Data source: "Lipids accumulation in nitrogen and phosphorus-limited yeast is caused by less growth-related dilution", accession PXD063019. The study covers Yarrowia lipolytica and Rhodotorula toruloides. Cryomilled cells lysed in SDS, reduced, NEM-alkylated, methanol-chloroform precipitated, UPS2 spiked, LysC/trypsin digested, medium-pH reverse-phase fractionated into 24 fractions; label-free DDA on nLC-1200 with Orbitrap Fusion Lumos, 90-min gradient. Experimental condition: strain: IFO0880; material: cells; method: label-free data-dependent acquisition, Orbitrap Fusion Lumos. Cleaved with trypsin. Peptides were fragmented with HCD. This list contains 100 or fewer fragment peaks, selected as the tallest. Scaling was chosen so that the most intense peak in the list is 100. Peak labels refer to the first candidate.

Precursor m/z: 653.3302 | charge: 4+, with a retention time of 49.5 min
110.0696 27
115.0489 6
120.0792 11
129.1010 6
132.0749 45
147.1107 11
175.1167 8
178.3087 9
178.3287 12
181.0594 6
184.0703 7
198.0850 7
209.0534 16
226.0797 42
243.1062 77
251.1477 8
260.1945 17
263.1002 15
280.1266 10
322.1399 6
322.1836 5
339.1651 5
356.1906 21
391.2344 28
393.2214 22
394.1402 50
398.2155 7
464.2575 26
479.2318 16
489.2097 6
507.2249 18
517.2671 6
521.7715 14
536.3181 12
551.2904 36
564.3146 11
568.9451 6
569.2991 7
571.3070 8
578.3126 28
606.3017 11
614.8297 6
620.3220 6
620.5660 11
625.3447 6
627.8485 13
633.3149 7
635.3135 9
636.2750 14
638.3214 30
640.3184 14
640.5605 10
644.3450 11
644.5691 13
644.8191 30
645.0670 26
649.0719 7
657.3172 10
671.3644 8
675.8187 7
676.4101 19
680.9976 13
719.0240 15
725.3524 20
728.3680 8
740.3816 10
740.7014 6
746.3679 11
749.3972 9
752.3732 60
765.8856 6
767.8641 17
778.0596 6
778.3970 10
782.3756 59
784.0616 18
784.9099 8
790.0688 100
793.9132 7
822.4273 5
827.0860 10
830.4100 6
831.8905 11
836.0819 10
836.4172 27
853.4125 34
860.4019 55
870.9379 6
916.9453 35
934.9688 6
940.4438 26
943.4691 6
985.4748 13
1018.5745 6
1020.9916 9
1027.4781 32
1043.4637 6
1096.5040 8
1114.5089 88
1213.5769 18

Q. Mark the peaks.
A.
175.1167: y1
393.2214: y3
464.2575: y4
551.2904: y5
638.3214: y6
725.3524: y7
782.3756: y8
853.4125: y9
940.4438: y10
1027.4781: y11
1114.5089: y12
1213.5769: y13
675.8187: y14++
767.8641: y16++
831.8905: y18++
860.4019: y19++
916.9453: y20++
985.4748: y21++
657.3172: y21+++
1020.9916: y22++
680.9976: y22+++
752.3732: y24+++
790.0688: y25+++
243.1062: b2
356.1906: b3
943.4691: b20++
1096.5040: y12-H2O
226.0797: b2-NH3
339.1651: b3-NH3
578.3126: b12-H2O++
740.3816: b15-NH3++
870.9379: b18-NH3++
934.9688: b20-NH3++
649.0719: p-NH3++++
115.0489: internal GG
251.1477: internal HL
322.1836: internal LAH
110.0696: immonium H
120.0792: immonium F

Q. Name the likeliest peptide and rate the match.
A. NQLTLAHLGGAPSHVSSSAGSSSAFAR
Estimated confidence: 0.99

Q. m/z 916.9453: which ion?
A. The ion at m/z 916.9453 is y20++, corresponding to the last 20 residues (LGGAPSHVSSSAGSSSAFAR), charge 2+.

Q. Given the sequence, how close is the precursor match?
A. Compared with the calculated m/z (653.3309), the error amounts to -1.1 ppm.

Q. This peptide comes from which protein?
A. FGENESH: predicted gene_7.530 protein (FGENESH: predicted gene_7.530, A0A0K3CF11, Rhodotorula toruloides), residues 201 to 227.